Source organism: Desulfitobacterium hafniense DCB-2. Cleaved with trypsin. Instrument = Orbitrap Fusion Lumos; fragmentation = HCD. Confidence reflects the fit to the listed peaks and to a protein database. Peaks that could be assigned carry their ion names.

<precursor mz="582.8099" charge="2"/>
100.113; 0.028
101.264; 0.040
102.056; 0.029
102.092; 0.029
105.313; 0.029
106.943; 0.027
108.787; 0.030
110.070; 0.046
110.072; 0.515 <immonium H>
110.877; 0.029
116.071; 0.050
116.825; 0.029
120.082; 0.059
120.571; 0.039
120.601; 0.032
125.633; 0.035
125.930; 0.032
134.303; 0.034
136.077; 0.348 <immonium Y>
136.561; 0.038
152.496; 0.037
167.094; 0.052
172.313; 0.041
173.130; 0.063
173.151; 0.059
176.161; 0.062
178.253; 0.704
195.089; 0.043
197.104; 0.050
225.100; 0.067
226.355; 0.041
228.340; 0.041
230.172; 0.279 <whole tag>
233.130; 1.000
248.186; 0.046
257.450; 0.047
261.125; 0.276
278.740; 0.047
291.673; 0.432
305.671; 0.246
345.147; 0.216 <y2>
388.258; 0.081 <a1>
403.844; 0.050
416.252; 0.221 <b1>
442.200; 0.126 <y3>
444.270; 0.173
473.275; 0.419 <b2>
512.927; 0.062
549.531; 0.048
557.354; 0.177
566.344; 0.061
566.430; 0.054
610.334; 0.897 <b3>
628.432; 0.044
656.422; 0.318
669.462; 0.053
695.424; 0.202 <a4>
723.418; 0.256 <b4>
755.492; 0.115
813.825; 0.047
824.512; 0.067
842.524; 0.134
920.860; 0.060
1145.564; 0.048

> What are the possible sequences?
  (+229.16)-WGHLPYY (probable)

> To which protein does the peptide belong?
Iron-sulfur cluster binding protein (Dhaf_3260, B8G1M6), residues 356 to 362.

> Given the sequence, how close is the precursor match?
The theoretical value, m/z 582.8056, yields a relative error of +7.4 ppm.

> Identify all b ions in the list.
b1, b2, b3 and b4.